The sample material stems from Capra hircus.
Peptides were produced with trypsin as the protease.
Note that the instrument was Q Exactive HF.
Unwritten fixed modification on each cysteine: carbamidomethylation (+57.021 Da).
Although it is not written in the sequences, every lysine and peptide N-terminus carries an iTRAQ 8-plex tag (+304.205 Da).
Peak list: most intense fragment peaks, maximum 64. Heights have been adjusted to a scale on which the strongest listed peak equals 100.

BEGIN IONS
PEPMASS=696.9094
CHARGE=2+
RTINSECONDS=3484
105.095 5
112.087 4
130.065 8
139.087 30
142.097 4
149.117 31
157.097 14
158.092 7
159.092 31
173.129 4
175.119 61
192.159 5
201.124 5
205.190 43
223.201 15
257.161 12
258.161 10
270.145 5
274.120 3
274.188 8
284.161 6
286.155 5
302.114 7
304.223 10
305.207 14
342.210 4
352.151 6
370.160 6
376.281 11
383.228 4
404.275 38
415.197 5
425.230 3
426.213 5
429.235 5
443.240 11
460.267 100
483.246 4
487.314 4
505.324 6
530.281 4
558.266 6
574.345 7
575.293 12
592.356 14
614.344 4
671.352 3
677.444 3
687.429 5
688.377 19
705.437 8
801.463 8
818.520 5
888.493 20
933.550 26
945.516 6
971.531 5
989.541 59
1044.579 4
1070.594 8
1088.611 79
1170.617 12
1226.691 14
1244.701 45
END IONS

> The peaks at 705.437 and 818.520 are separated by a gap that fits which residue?
Peak-to-peak difference 113.083; matches leucine or isoleucine (L/I), residue mass 113.084.

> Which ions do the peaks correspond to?
175.12 -> y1, 274.19 -> y2, 460.27 -> y3, 575.29 -> y4, 688.38 -> y5, 801.46 -> y6, 888.49 -> y7, 989.54 -> y8, 404.28 -> b1, 505.32 -> b2, 592.36 -> b3, 705.44 -> b4, 818.52 -> b5, 933.55 -> b6, 158.09 -> y1-NH3, 257.16 -> y2-NH3, 443.24 -> y3-NH3, 558.27 -> y4-NH3, 671.35 -> y5-NH3, 971.53 -> y8-H2O, 487.31 -> b2-H2O, 574.35 -> b3-H2O, 687.43 -> b4-H2O, 376.28 -> a1, 173.13 -> internal SI-CO, 201.12 -> internal SI, 258.16 -> internal WV-CO, 274.12 -> internal DW-CO, 286.16 -> internal WV, 302.11 -> internal DW, 415.20 -> internal LDW, 429.24 -> internal SILD, 112.09 -> imm. R-NH3, 159.09 -> imm. W

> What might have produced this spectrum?
- VTSILDWVR	very strong